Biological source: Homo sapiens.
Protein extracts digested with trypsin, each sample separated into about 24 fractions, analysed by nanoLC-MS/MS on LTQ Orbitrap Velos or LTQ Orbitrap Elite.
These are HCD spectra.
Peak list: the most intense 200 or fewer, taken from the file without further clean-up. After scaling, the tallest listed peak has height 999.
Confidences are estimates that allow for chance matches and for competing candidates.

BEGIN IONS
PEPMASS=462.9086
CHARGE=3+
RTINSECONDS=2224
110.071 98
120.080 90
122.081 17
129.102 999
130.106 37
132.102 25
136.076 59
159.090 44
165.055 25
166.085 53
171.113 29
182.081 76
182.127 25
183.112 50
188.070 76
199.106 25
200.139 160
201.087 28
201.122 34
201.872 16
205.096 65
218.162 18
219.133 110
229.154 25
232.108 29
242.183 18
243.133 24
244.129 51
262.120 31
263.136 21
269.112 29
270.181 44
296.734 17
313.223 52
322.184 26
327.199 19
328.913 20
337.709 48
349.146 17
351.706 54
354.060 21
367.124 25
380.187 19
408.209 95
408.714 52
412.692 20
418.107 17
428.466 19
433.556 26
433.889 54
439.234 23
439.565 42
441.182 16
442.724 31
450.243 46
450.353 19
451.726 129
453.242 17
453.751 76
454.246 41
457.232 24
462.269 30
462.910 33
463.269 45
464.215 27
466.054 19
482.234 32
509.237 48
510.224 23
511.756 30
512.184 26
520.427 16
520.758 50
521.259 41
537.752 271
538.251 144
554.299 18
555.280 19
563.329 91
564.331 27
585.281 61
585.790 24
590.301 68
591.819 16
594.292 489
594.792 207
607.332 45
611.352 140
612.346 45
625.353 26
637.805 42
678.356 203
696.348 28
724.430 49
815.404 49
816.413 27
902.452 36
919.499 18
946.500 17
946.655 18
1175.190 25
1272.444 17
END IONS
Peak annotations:
110.071	immonium H
120.080	immonium F
166.085	y1
171.113	internal LG
182.127	b2-H2O
183.112	b2-NH3
200.139	b2
313.223	b3
322.184	y2
408.209	y6^2+
408.714	y6^2+ 13C
412.692	b8^2+
442.724	y7-H2O^2+
450.243	y3
451.726	y7^2+
457.232	precursor-NH3^3+
462.910	precursor^3+
509.237	y8^2+
537.752	y9^2+
538.251	y9^2+ 13C
554.299	b6-H2O
555.280	b6-NH3
563.329	y4
564.331	y4 13C
585.281	y10-H2O^2+
594.292	y10^2+
594.792	y10^2+ 13C
678.356	y5
815.404	y6
816.413	y6 13C
902.452	y7
Peptide candidates: {"AKLGDSHDLQRF": "99%"}
PTMs: none
Molecular formula: C60H95N19O19
Theoretical neutral mass: 1385.7052 Da
Intensity explained: 44%
Backbone bonds with an ion: 10 of 11
Precursor neutral mass: 1385.704 Da
Stretches of unproven order: A1-K2